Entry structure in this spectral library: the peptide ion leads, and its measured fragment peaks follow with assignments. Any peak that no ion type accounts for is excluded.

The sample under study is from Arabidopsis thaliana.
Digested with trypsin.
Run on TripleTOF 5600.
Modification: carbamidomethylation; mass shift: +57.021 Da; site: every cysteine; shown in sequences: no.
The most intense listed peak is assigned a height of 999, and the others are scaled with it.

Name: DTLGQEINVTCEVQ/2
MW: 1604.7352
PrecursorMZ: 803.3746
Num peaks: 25
130.048 168 y1-NH3
147.074 523 y1
312.161 48 b3-H2O
330.165 143 b3
361.152 71 int. VTC
387.183 95 b4
636.272 857 y5
644.291 143 b6
739.353 119 b7-H2O
757.381 690 b7
794.864 166 precursor-NH3 2+
849.374 382 y7
871.421 285 b8
942.495 71 a9
945.425 95 y8-NH3
952.479 119 b9-H2O
953.461 120 b9-NH3
970.488 906 b9
1053.531 95 b10-H2O
1071.542 238 b10
1091.486 190 y9
1231.577 95 b11
1360.602 523 b12
1442.633 95 b13-NH3
1459.691 999 b13
Probability correct: 0.99